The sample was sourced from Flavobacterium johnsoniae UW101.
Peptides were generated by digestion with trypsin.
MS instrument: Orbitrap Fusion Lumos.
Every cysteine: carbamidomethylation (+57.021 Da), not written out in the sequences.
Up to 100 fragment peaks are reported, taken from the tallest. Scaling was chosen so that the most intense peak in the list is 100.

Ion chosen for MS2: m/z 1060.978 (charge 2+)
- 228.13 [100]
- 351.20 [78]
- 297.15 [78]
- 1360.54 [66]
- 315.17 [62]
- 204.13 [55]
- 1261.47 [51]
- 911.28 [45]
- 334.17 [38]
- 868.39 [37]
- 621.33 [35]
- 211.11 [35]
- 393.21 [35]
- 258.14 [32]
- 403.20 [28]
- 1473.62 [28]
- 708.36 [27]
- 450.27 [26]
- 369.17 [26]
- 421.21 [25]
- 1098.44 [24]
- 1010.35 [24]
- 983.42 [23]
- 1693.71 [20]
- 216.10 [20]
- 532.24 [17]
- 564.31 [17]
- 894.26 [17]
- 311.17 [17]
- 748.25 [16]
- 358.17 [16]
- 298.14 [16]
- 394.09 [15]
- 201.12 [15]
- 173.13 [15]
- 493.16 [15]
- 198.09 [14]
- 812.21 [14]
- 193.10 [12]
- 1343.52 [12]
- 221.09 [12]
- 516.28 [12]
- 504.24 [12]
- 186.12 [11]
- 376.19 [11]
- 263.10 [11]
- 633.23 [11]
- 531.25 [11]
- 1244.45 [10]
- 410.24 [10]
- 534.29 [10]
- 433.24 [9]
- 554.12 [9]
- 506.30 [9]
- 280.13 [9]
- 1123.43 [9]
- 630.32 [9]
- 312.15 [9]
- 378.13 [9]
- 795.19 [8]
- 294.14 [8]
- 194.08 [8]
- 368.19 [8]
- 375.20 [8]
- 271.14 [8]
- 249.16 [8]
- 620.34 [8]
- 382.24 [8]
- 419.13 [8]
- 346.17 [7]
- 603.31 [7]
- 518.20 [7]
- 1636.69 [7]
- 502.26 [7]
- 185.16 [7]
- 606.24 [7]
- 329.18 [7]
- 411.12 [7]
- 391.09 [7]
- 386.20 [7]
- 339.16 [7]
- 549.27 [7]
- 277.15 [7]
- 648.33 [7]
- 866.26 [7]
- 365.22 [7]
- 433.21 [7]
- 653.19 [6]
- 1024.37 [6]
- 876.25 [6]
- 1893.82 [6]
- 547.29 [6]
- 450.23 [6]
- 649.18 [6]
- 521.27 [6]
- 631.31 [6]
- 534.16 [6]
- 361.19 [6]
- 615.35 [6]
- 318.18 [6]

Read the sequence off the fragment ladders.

Precursor m/z = 1060.978, charge = 2+, neutral mass = 2119.941 Da.

y series, read from the C-terminus, beginning at water plus a proton (19.018):
y2 204.13: +185.11 = a gap that fits G + K (order open)
y3 351.20: +147.07 = F
y4 450.27: +99.07 = V
y5 564.31: +114.04 = N
y6 621.33: +57.02 = G
y7 708.36: +87.03 = S
y8 868.39: +160.03 = C(+57.02)
y9 983.42: +115.03 = D
y10 1098.44: +115.02 = D
y11 1261.47: +163.03 = M(+31.99)
y12 1360.54: +99.07 = V
y13 1473.62: +113.08 = L/I
y14 1636.69: +163.07 = Y
y15 1693.71: +57.02 = G
y17 1893.82: +200.11 = a gap that fits L/I + S, or T + V (order open)
Final y -> MH+: 227.13 = a gap that fits A + R, or L/I + N, or Q + V (order open)

The b series is read from the N-terminus and starts from a proton (1.007):
b2 228.13: +227.12 = a gap that fits A + R, or L/I + N, or Q + V (order open)
b3 315.17: +87.04 = S
b? 648.33: +333.16 = a gap that fits F + W (order open)

Given the precursor mass, the b ion at 315.17 and the y ion at 1693.71 break bonds that are 113.08 apart: L/I

From these steps alone: {227.12}SLGYLVM(diox)DDCSGNVF{185.11}. L stands for leucine or isoleucine, which have the same mass.

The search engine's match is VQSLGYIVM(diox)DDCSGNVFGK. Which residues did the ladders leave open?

The gap of 227.12 is VQ, calculated 227.127.
The gap of 185.11 is GK, calculated 185.116.
Total: 2119.955 Da calculated, 2119.941 Da from the precursor.

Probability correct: 0.90
Peaks accounted for: 204.13 y2 +GK | 351.20 y3 +F | 450.27 y4 +V | 564.31 y5 +N | 621.33 y6 +G | 708.36 y7 +S | 868.39 y8 +C | 983.42 y9 +D | 1098.44 y10 +D | 1261.47 y11 +M(diox) | 1360.54 y12 +V | 1473.62 y13 +I | 1636.69 y14 +Y | 1693.71 y15 +G | 1893.82 y17 +SL | 228.13 b2 +VQ | 315.17 b3 +S | 648.33 b6 +LGY | 186.12 y2-H2O | 334.17 y3-NH3 | 433.24 y4-NH3 | 547.29 y5-NH3 | 1244.45 y11-NH3 | 1343.52 y12-NH3 | 211.11 b2-NH3 | 297.15 b3-H2O | 298.14 b3-NH3 | 410.24 b4-H2O | 630.32 b6-H2O | 620.34 a6 | 173.13 int(SL-CO) | 193.10 int(GY-CO) | 198.09 int(QS-H2O) | 201.12 int(SL) | 216.10 int(QS) | 221.09 int(GY) | 249.16 int(YI-CO) | 258.14 int(SLG) | 263.10 int(VM(diox)) | 271.14 int(GNV) | 277.15 int(YI) | 311.17 int(QSL-H2O) | 329.18 int(QSL) | 358.17 int(SGNV) | 361.19 int(NVF) | 376.19 int(IVM(diox)) | 378.13 int(VM(diox)D) | 386.20 int(QSLG) | 391.09 int(DDC) | 394.09 int(M(diox)DD) | 419.13 int(CSGN) | 421.21 int(SLGY) | 493.16 int(VM(diox)DD) | 554.12 int(M(diox)DDC)